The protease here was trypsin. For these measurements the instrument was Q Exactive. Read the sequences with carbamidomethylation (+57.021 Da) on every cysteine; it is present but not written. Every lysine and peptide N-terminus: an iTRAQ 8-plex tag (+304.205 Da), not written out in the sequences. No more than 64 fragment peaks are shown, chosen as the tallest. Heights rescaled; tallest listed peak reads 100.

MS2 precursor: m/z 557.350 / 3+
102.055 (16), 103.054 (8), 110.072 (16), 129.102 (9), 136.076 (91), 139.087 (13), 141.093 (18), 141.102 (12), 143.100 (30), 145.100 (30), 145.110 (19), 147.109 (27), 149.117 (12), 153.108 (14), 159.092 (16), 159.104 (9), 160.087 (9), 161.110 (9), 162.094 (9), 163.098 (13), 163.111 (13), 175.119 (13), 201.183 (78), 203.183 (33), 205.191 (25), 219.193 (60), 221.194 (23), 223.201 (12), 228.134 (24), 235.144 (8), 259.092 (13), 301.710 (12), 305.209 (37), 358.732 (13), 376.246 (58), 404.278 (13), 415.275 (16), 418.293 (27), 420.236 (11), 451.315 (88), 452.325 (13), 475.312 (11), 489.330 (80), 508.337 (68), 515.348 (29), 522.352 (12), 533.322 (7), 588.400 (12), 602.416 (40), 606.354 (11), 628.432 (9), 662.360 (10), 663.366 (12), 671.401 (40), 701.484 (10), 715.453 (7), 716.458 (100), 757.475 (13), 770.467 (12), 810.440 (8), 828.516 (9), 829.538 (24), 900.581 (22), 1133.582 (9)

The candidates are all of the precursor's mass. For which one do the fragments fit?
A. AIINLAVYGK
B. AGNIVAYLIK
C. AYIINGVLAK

A. b and y ion matches: 10 for A, 2 for B and 3 for C.

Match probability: 99%
Fragment annotation: b4 716.458; immonium Y 136.076; y1 451.315; b2 489.330; y2 508.337; b1 376.246; b3 602.416; y3 671.401; whole tag 305.209; b5 829.538; int IN 228.134; b6 900.581; y4 770.467